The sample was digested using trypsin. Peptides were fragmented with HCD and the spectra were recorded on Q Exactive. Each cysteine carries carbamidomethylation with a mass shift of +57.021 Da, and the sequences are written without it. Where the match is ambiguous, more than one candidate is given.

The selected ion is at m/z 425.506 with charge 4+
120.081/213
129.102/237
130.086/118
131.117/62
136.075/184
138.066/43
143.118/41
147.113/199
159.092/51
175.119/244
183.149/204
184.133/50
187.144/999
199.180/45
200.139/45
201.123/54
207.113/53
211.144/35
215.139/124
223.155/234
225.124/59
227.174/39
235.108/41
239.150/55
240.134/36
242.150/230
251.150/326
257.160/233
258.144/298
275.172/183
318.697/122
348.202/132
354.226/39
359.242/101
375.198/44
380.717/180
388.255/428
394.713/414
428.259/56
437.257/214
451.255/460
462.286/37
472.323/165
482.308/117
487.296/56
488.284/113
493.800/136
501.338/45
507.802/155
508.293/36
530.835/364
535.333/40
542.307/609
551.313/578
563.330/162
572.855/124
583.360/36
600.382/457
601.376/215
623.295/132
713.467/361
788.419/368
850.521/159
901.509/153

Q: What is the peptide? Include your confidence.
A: AYIRFHLISPLIQK
How sure: 0.99

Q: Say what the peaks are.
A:
| m/z | ion |
|---|---|
| 120.081 | immonium F |
| 129.102 | y1-18 |
| 130.086 | y1-17 |
| 136.075 | immonium Y |
| 147.113 | y1 |
| 207.113 | a2 |
| 235.108 | b2 |
| 257.160 | y2-18 |
| 258.144 | y2-17 |
| 275.172 | y2 |
| 388.255 | y3 |
| 394.713 | b6^2+ |
| 451.255 | b7^2+ |
| 501.338 | y4 |
| 507.802 | b8^2+ |
| 542.307 | b9-18^2+ |
| 551.313 | b9^2+ |
| 788.419 | b6 |
| 901.509 | b7 |

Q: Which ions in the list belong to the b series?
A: b2, b6, b7, b8 and b9.

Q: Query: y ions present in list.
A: y1, y2, y3 and y4.